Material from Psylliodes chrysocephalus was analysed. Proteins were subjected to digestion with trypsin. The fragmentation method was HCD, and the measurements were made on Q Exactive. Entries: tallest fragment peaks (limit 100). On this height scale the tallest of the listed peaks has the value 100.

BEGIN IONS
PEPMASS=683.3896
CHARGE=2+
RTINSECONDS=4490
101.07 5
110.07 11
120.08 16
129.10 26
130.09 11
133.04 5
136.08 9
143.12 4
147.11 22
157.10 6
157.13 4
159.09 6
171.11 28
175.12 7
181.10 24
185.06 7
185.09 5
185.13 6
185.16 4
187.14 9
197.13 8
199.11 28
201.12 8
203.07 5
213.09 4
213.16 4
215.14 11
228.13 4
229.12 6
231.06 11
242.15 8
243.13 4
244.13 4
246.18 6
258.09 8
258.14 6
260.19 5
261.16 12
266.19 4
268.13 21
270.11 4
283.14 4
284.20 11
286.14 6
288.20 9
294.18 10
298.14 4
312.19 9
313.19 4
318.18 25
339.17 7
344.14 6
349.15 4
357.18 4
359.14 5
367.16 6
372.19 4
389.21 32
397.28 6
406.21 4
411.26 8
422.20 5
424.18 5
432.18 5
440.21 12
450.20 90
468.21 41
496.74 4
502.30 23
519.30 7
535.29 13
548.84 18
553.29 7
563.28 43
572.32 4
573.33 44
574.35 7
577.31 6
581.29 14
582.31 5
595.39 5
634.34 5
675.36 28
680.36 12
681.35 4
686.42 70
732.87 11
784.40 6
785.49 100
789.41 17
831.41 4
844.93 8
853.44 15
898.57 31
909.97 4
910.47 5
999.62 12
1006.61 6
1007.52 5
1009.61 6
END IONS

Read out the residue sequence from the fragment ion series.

Precursor (2+) at m/z 683.3896: neutral mass 1364.765 Da.

Start at 19.018 (water plus a proton) and follow the y series from the C-terminus:
y1 147.11: +128.09 = K
y2 261.16: +114.05 = N
y3 318.18: +57.02 = G
y4 389.21: +71.03 = A
y5 502.30: +113.09 = L/I
y6 573.33: +71.03 = A
y7 686.42: +113.09 = L/I
y8 785.49: +99.07 = V
y9 898.57: +113.08 = L/I
y10 999.62: +101.05 = T
Beyond the last y ion, up to the whole peptide (MH+): 366.15 = an unread stretch

b ladder from the N-terminus, baseline proton = 1.007:
b 270.11: +269.10 = an unread stretch
b 367.16: +97.05 = P
b 468.21: +101.05 = T
b 581.29: +113.08 = L/I
b 680.36: +99.07 = V

From these steps alone: {269.10}PTLVLALAGNK. Each L may be isoleucine.

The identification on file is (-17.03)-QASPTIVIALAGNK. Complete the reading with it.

The gap of 269.10 is (-17.03)-QAS, calculated 269.101.
Whole peptide: calculated 1364.766 Da, measured 1364.765.

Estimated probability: 99%
Marked peaks: 101.07 is imm. Q, 129.10 is y1-H2O, 130.09 is y1-NH3, 147.11 is y1, 157.10 is internal SP-CO, 157.13 is internal IA-CO, 171.11 is internal PT-CO, 181.10 is internal PT-H2O, 185.09 is internal SP, 185.13 is internal IA, 185.16 is internal IV-CO, 187.14 is internal TI-CO, 197.13 is internal TI-H2O, 199.11 is internal PT, 213.16 is internal IV, 215.14 is internal TI, 242.15 is internal LAG, 244.13 is y2-NH3, 261.16 is y2, 268.13 is internal SPT-H2O, 270.11 is b3, 284.20 is internal VIA, 286.14 is internal SPT, 294.18 is internal PTI-H2O, 312.19 is internal PTI, 313.19 is internal ALAG, 318.18 is y3, 339.17 is a4, 349.15 is b4-H2O, 357.18 is internal ASPT, 367.16 is b4, 372.19 is y4-NH3, 389.21 is y4, 397.28 is internal IVIA, 411.26 is internal PTIV, 440.21 is a5, 450.20 is b5-H2O, 468.21 is b5, 502.30 is y5, 548.84 is y11^2, 563.28 is b6-H2O, 573.33 is y6, 581.29 is b6, 680.36 is b7, 686.42 is y7, 785.49 is y8, 898.57 is y9, 999.62 is y10
Further peaks fit a co-eluting peptide: DDLQLDWRPLYDLC(+57.02)VK (3+, m/z 683.67): 231.06 is b2, 246.18 is y2, 344.14 is b3, 406.21 is y3, 519.30 is y4, 910.47 is y7